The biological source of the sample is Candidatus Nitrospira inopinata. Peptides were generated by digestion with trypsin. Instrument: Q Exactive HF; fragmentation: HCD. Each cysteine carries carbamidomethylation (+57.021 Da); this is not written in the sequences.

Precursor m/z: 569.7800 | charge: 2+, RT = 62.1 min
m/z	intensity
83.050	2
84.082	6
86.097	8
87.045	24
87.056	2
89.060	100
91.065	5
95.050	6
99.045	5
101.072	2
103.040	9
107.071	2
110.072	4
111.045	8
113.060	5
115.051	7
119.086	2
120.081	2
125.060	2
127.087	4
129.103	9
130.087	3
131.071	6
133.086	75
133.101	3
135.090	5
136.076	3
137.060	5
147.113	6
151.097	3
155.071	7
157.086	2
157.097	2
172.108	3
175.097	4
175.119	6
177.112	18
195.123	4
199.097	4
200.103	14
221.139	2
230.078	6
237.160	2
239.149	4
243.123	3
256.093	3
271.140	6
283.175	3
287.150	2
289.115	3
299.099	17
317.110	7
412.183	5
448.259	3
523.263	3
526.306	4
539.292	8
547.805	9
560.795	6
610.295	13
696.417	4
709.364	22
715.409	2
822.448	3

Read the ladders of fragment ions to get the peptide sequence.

In neutral form, the 2+ precursor at m/z 569.7800 has a mass of 1137.545 Da.

From a start of water plus a proton (19.018), the y ions read from the C-terminal end:
y1 175.119: +156.101 = R
y? 523.263: +348.144 = a gap (residues unknown)
y? 610.295: +87.032 = S
y? 709.364: +99.069 = V
y? 822.448: +113.084 = L/I
From the final y ion to the full peptide (MH+): 316.10 = a gap (residues unknown)

Reading the b ions from the N-terminus, with a proton (1.007) as the start:
b? 115.051: +114.044 = possibly N, or G + G
b? 230.078: +115.027 = D
b? 317.110: +87.032 = S

From these steps alone: {114.044}DSLVS{348.144}R. I and L are not distinguished.

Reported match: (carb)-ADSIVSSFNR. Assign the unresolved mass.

114.044 = (carb)-A (calculated 114.043)
348.144 = SFN (calculated 348.143)
Its calculated mass is 1137.541 Da, and the precursor gives 1137.545.

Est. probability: 85%
Assignments:
175.12 y1+
523.26 y4+
610.30 y5+
709.36 y6+
822.45 y7+
115.05 b1+
230.08 b2+
317.11 b3+
299.10 b3-H2O+
412.18 b4-H2O+
87.06 a1+
289.12 a3+
86.10 Imm-L/I
120.08 Imm-F